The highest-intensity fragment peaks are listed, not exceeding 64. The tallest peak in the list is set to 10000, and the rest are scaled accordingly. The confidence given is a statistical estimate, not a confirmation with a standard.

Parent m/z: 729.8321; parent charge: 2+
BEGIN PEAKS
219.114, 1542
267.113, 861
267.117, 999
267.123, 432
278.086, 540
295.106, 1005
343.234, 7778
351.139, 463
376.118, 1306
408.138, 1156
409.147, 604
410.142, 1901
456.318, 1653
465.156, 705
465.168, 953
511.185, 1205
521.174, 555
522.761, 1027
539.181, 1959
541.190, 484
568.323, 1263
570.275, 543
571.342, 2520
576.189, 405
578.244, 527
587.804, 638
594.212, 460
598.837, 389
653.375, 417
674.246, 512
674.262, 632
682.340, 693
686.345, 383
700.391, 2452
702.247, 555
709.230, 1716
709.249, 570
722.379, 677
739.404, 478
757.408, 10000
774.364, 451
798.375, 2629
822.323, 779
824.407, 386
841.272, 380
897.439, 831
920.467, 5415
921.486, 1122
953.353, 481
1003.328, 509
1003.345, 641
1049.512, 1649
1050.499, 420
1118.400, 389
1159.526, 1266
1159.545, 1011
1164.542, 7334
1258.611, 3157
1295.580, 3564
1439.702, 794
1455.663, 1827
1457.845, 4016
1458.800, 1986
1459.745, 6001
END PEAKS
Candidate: YMDEYGEDIPVK, probability 99%
Molecular formula: C65H95N13O23S
Error: +7.7 ppm
Bonds covered: 9 of 11
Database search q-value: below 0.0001
Measured neutral mass: 1457.650 Da
Order not shown by the fragments: P10-K12
What each peak is: 267.117 [a2] | 295.106 [b2] | 343.234 [y3] | 376.118 [internal MDE] | 408.138 [internal DEY] | 410.142 [b3] | 456.318 [y4] | 511.185 [a4] | 521.174 [b4-H2O] | 539.181 [b4] | 571.342 [y5] | 674.246 [a5] | 700.391 [y6] | 702.247 [b5] | 739.404 [y7-H2O] | 757.408 [y7] | 920.467 [y8] | 1003.328 [b8] | 1049.512 [y9] | 1164.542 [y10] | 1295.580 [y11]

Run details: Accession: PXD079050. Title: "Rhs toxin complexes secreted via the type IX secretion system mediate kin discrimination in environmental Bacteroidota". Species sampled: Chryseobacterium nematophagum. Experimental condition: material: culture supernatant (secreted proteins); time: overnight culture; extract: TCA precipitation. The enzyme used for digestion was trypsin. The measurements were made on timsTOF HT.